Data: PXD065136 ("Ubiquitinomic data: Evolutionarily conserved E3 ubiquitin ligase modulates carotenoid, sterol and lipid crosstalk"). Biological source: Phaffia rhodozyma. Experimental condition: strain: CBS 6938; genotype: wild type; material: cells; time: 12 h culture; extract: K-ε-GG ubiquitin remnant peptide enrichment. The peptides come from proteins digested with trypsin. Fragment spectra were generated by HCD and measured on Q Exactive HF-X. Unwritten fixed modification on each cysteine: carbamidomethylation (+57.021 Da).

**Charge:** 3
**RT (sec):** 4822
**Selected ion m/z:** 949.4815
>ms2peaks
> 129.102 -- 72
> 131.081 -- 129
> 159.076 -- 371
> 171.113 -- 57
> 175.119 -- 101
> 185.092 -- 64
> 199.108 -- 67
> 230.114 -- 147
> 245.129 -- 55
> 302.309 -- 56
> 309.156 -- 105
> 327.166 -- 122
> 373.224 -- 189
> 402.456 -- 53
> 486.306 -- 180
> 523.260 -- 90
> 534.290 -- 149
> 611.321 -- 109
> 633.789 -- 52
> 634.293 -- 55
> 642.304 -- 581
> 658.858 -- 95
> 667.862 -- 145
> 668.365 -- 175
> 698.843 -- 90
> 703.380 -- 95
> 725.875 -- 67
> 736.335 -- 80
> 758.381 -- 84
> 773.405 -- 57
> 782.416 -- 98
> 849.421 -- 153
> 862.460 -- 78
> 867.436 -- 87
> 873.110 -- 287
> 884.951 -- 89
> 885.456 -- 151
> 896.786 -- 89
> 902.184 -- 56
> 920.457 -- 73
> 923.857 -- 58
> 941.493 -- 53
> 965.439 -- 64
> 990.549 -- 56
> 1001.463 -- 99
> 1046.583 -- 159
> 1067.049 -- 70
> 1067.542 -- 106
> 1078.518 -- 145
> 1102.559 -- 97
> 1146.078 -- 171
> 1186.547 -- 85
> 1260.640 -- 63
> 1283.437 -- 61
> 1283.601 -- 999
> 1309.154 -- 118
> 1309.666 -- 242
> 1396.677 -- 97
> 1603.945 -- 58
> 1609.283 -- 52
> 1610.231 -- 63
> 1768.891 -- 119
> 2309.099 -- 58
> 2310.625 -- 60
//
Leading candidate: SAAPTQSAGGHIPFKIPGQNETAYTFR
ID confidence: 0.99
Mass error: +2.8 ppm; Matched intensity: 72%; Observed mass: 2845.423 Da; Order taken from the database: S1-A2, T5-Q6, G9-H11, P13-K15, G18-Q19, N20-E21, T22-F26
Annotated peaks: 131.081 = a2 | 159.076 = b2 | 171.113 = PT-CO internal | 175.119 = y1 | 199.108 = PT internal | 230.114 = b3 | 245.129 = PF internal | 309.156 = b4-H2O | 327.166 = b4 | 373.224 = PFK internal | 486.306 = IPFK internal | 633.789 = y11-NH3^2 | 634.293 = y11-NH3^2+i | 642.304 = y11^2 | 698.843 = y12^2 | 725.875 = b15^2 | 758.381 = y6 | 773.405 = b16-H2O^2 | 782.416 = b16^2 | 873.110 = y24^3 | 884.951 = y15^2 | 885.456 = y15^2+i | 896.786 = y25^3 | 941.493 = y16^2 | 965.439 = b11 | 1001.463 = y8 | 1067.049 = y19^2 | 1067.542 = y19^2+i | 1078.518 = b12 | 1102.559 = y20^2 | 1146.078 = y21^2 | 1186.547 = y10 | 1260.640 = y23^2 | 1283.601 = y11 | 1309.154 = y24^2 | 1309.666 = y24^2+i | 1396.677 = y12 | 1768.891 = y15